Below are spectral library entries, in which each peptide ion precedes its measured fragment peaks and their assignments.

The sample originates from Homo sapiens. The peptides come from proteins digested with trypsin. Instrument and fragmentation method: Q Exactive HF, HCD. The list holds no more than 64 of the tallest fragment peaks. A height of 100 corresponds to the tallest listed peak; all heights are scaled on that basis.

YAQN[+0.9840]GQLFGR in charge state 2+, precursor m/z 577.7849
(120.081,6.1) [Imm-F]; (129.066,3.1)
(129.103,3.4); (136.076,100.0) [Imm-Y]
(158.091,7.3) [y1-NH3]; (162.091,3.7)
(166.050,2.3); (169.342,2.8)
(172.108,3.0) [internal AQ-CO]; (175.119,17.8) [y1]
(181.061,2.6); (183.077,5.3)
(186.088,8.1) [internal GQ]; (190.083,2.5)
(197.129,2.8); (200.103,6.1) [internal AQ]
(203.122,6.5); (207.113,57.3) [a2]
(215.114,7.4) [y2-NH3]; (226.083,5.5)
(227.066,2.7); (231.116,3.3)
(232.141,31.2) [y2]; (233.165,3.0) [internal LF-CO]
(235.108,14.7) [b2]; (242.150,5.1) [internal QL]
(244.166,4.3); (252.135,2.3)
(261.160,2.3) [internal LF]; (269.125,3.0)
(283.104,9.7); (284.087,9.0)
(299.172,5.0) [internal GQL]; (301.115,25.0) [internal QN[+0.9840]G]
(302.154,2.8); (362.182,10.2) [y3-NH3]
(363.164,2.5) [b3]; (368.193,2.5)
(369.176,2.7); (379.209,38.1) [y3]
(394.135,3.4); (411.161,2.7)
(412.147,20.9); (414.199,3.4) [internal N[+0.9840]GQL]
(451.728,24.1); (462.198,2.4)
(475.267,3.2) [y4-NH3]; (480.209,5.8)
(492.293,21.9) [y4]; (525.231,4.5)
(603.327,4.6) [y5-NH3]; (620.352,4.8) [y5]
(660.348,4.3) [y6-NH3]; (677.373,58.7) [y6]
(713.395,2.8); (746.395,3.9)
(747.386,3.8); (774.390,3.9)
(775.376,10.4) [y7-NH3]; (792.400,50.4) [y7]
(902.449,3.5); (903.434,15.2) [y8-NH3]
(920.459,12.5) [y8]; (991.497,6.0) [y9]
Est. probability: 0.99

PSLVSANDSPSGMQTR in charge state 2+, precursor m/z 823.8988
(136.076,19.2); (157.098,11.4) [a2]
(158.093,17.2) [y1-NH3]; (167.082,32.3) [b2-H2O]
(175.120,64.6) [y1]; (185.093,35.3) [b2]
(186.087,11.4) [internal AN]; (190.673,3.6)
(190.712,3.8); (190.728,5.4)
(201.088,7.2); (201.125,5.8) [internal SL]
(205.602,42.8); (205.852,37.0)
(229.131,16.0); (235.144,14.4)
(246.157,100.0); (263.140,3.8)
(272.125,6.4) [internal SPS]; (280.167,51.5) [b3-H2O]
(297.120,6.2); (298.177,50.5) [b3]
(307.141,3.9); (315.130,13.4)
(340.162,10.2); (349.152,8.0)
(358.174,11.2); (369.250,21.9) [a4]
(386.168,11.6); (397.246,10.1) [b4]
(403.201,6.2); (414.197,3.8)
(420.227,12.9); (470.847,6.9)
(470.924,7.2); (470.986,5.0)
(486.231,6.5); (486.772,5.6)
(503.257,8.2); (543.253,25.3)
(560.281,35.1); (577.261,8.7)
(579.328,7.1); (592.288,6.3) [y5]
(659.352,19.3); (660.346,3.7)
(679.319,3.8) [y6]; (708.367,12.8)
(731.549,7.3); (759.358,3.6)
(776.375,42.5) [y7]; (787.376,13.8)
(788.381,16.1); (804.407,11.0)
(805.391,38.3); (863.407,68.5) [y8]
(978.432,18.2) [y9]; (982.470,3.8)
(1092.485,26.9) [y10]; (1094.506,8.8) [b12-H2O]
(1163.516,27.6) [y11]; (1233.528,8.5) [y12-NH3]
(1250.547,69.6) [y12]; (1349.613,20.5) [y13]
Est. probability: 0.99